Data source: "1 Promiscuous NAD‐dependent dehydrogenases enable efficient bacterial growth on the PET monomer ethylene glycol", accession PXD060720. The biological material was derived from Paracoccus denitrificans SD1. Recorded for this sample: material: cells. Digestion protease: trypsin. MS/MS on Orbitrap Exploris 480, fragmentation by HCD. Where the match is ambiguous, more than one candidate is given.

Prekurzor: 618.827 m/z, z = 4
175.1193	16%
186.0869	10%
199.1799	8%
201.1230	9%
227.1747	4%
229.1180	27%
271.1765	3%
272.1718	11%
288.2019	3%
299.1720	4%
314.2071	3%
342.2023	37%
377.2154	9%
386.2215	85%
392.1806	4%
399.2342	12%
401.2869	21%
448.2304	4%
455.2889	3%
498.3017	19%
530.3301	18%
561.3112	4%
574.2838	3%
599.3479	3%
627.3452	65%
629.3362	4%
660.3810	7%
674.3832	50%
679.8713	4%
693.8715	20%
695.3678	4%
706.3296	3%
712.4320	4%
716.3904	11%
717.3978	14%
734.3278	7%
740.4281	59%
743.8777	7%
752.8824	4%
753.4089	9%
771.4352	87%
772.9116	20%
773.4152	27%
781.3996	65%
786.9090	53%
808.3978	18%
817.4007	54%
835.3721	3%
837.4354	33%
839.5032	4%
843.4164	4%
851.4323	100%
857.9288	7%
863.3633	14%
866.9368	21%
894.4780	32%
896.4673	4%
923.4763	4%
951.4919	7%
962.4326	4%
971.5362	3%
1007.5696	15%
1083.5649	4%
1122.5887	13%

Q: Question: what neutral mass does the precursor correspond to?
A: It is 2471.279 Da, since (m/z − 1.00728) × 4 gives that value.

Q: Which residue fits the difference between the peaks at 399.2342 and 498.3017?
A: The residue matching the gap of 99.0675 is valine (V), residue mass 99.0684.

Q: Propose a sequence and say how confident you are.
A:
* RIEVELVEDRFWEPGSEILR [99%]

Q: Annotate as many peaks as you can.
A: {"175.1193": "y_1", "199.1799": "int(IL-CO)", "227.1747": "int(IL)", "271.1765": "y_2-NH3", "288.2019": "y_2", "377.2154": "y_7-H2O 2+", "386.2215": "y_7 2+", "399.2342": "b_3", "401.2869": "y_3", "498.3017": "b_4", "530.3301": "y_4", "599.3479": "y_5-H2O", "627.3452": "b_5", "674.3832": "y_6", "693.8715": "b_11 2+", "695.3678": "y_11 2+", "712.4320": "a_6", "740.4281": "b_6", "743.8777": "y_12-H2O 2+", "752.8824": "y_12 2+", "771.4352": "y_7", "786.9090": "b_12 2+", "808.3978": "y_13-H2O 2+", "817.4007": "y_13 2+", "839.5032": "b_7", "851.4323": "b_13 2+", "857.9288": "y_14-H2O 2+", "866.9368": "y_14 2+", "923.4763": "y_15 2+", "1083.5649": "b_9"}
Looks chimeric with: IDIIYGIWSR/2 at m/z 618.34, with b_2 229.1180, b_3 342.2023, y_3 448.2304, b_4 455.2889, y_4 561.3112, y_6 781.3996, y_7 894.4780, y_8 1007.5696, y_9 1122.5887